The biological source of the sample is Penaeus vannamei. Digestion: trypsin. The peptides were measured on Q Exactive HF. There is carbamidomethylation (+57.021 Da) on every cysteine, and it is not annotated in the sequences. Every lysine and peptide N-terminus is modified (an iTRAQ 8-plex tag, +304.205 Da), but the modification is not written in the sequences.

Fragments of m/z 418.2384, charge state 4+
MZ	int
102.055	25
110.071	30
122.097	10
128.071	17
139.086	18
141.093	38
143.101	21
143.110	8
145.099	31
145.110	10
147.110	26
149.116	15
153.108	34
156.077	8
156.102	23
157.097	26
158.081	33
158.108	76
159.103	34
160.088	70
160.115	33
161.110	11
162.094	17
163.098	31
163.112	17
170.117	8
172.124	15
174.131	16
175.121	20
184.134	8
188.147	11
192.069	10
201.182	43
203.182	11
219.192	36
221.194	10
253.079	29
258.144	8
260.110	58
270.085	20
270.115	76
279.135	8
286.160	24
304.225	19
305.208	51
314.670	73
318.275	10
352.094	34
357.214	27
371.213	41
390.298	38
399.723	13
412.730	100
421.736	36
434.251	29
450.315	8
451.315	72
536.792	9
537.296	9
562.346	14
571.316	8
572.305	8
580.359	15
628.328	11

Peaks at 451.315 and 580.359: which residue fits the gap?
Measured gap 129.044 versus residue mass 129.043: a match to glutamate (E).

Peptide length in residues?
9 amino acid residues.

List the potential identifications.
EHGLTFTEK, firm

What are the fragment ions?
451.315 is y1; 580.359 is y2; 434.251 is b1; 571.316 is b2; 286.160 is b2++; 628.328 is b3; 314.670 is b3++; 371.213 is b4++; 421.736 is b5++; 562.346 is y2-H2O; 412.730 is b5-H2O++; 536.792 is b7-H2O++; 102.055 is immonium E; 110.071 is immonium H; 537.296 is b7-H2O++ 13C

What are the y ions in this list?
y1 and y2.

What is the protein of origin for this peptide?
Voltage-dependent anion-selective channel (C7M84_004204, A0A423TL51), residues 65 to 73.